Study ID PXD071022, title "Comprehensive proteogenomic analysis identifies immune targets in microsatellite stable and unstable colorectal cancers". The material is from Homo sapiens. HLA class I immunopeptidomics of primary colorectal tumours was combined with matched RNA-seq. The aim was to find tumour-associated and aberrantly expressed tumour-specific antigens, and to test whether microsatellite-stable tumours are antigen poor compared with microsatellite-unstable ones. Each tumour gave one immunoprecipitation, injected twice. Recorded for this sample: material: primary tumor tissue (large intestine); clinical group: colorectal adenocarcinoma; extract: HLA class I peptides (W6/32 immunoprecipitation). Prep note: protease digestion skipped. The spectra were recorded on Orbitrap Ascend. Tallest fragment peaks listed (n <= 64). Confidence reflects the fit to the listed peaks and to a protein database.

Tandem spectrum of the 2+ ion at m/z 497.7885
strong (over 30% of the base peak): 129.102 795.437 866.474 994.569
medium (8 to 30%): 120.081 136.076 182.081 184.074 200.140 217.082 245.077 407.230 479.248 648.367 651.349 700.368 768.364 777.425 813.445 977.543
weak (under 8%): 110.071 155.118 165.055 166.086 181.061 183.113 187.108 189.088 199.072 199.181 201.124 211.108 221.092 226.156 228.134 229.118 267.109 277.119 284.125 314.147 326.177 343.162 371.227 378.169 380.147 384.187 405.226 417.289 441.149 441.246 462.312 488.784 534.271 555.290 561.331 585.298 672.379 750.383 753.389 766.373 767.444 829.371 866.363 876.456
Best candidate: KAFSVRSSL (secure)
Chemical formula: C44H75N13O13 | Error: +1.7 ppm | Share of listed intensity explained: 49% | Neutral mass: 993.562 Da | Order not shown by the fragments: V5-L9
Matched peaks:
imm. F 120.081
b2-17 183.113
b2 200.140
y2-18 201.124
precursor-18(2+) 488.784
y5 561.331
y6 648.367
b6-17 672.379
y7-18 777.425
y7 795.437
y8 866.474
precursor 994.569